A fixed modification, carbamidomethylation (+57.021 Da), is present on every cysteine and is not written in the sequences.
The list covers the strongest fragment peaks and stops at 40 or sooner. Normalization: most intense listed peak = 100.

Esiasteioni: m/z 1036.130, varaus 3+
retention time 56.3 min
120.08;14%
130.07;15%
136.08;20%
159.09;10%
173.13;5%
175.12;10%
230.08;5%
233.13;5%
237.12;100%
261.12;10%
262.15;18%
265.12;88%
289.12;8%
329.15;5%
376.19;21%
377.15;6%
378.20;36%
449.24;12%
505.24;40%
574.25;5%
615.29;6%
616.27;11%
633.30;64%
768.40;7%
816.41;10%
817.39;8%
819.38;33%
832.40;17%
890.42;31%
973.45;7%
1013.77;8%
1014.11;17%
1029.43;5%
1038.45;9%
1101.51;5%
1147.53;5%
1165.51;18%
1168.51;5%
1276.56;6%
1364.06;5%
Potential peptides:
#1 TYIASQGCLEATVN[Deamidated]DFWQMAWQENSR (very low)
#2 TYIASQ[Deamidated]GCLEATVNDFWQMAWQENSR (very low)
#3 TYIASQGCLEATVNDFWQ[Deamidated]MAWQENSR (very low)
Too few site-determining ions to place the modification firmly.
Source protein: Tyrosine-protein phosphatase non-receptor type 6 (PTPN6, P29350); Species: Homo sapiens
Interpreted peaks for the first candidate:
a2 237.12
b2 265.12
y5 633.30
y4 505.24
b3 378.20
y6 819.38
y7 890.42
y3 376.19
imm Y 136.08
y2 262.15
imm F 120.08
b4 449.24
y5-NH3 616.27
imm W 159.09
y1 175.12
y5-H2O 615.29

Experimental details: Species sampled: Homo sapiens. Protein digestion was performed with trypsin. Fragmentation was done with HCD.